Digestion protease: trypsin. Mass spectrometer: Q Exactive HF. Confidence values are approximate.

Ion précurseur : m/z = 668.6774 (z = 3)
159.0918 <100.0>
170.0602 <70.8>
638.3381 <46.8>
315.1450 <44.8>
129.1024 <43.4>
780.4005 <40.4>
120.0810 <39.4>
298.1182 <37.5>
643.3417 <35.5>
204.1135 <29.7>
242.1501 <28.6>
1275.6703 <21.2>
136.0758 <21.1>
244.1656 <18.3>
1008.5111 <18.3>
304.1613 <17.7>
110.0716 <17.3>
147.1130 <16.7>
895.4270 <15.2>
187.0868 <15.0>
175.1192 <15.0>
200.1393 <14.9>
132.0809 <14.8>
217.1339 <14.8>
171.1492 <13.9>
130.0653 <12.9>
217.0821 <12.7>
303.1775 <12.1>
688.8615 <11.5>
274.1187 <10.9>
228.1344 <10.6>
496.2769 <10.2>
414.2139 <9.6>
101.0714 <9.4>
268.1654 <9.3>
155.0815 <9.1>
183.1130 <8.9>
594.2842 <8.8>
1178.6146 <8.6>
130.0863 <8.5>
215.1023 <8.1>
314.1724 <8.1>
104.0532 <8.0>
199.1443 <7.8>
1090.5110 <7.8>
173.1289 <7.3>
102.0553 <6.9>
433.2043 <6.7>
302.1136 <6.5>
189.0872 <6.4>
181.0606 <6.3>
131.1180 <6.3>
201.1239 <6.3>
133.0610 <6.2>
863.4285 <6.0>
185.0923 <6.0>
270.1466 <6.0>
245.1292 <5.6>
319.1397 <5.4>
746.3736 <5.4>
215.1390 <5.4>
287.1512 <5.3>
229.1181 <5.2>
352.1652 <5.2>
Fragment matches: 175.1192 y1+ +R | 304.1613 y2+ +E | 433.2043 y3+ +E | 643.3417 y5+ +PL | 780.4005 y6+ +H | 895.4270 y7+ +D | 1008.5111 y8+ +L | 1178.6146 y10+ +GI | 1275.6703 y11+ +P | 638.3381 y11++ | 688.8615 y12++ +T | 746.3736 y13++ +D | 315.1450 b2+ +WQ | 414.2139 b3+ +V | 298.1182 b2-NH3+ | 287.1512 a2+ | 155.0815 internal-PG | 171.1492 internal-VV-CO | 189.0872 internal-DT-CO | 199.1443 internal-VV | 200.1393 internal-QV-CO | 201.1239 internal-LD-CO | 215.1023 internal-VD | 217.0821 internal-DT | 228.1344 internal-QV | 229.1181 internal-LD | 268.1654 internal-PGI | 314.1724 internal-VVD | 496.2769 internal-PGILD | 101.0714 imm(Q) | 102.0553 imm(E) | 110.0716 imm(H) | 159.0918 imm(W)
Best candidate: WQVVDTPGILDHPLEER
Confidence in the match: 0.99
Close rivals: none
Calculated mass: 2003.0112 Da
Error: -0.4 ppm
Explained intensity: 56%
Bonds covered: 13 of 16
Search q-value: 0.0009
Neutral mass: 2003.010 Da